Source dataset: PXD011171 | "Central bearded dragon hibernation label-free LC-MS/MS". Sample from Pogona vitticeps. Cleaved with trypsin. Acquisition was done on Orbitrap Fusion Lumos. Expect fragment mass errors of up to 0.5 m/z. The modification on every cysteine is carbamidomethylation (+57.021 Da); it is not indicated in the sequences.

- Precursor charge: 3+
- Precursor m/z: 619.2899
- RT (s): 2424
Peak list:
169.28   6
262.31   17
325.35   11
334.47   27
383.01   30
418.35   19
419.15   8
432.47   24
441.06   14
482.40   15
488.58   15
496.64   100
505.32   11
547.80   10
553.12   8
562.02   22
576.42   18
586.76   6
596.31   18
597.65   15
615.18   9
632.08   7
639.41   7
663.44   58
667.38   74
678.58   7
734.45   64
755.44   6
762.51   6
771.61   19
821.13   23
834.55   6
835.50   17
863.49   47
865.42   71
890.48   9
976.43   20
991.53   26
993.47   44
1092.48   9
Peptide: (ac)-MRHEAPVQMASAQDSR
How sure: 99%
Elemental formula: C74H122N26O26S2
Calculated monoisotopic mass: 1854.8465 Da
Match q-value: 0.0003
From protein: Ras-related protein Rab-3 (RAB3C, A0A6J0V1I5)
Position in protein: 1-16
Neutral mass: 1854.848 Da
Residues whose order the peaks leave open: M1-E4, Q13-D14, S15-R16
Fragment ions:
- y2, 262.31
- b5++, 334.47
- b6++, 383.01
- b7++, 432.47
- b8++, 496.64
- y4, 505.32
- b9++ or y15+++, 562.02
- y5, 576.42
- b4, 596.31
- b10++, 597.65
- b11-H2O++, 632.08
- a5, 639.41
- y6, 663.44
- b5, 667.38
- y7, 734.45
- a7, 835.50
- b7, 863.49
- y8, 865.42
- b8, 991.53
- y9, 993.47
- y10, 1092.48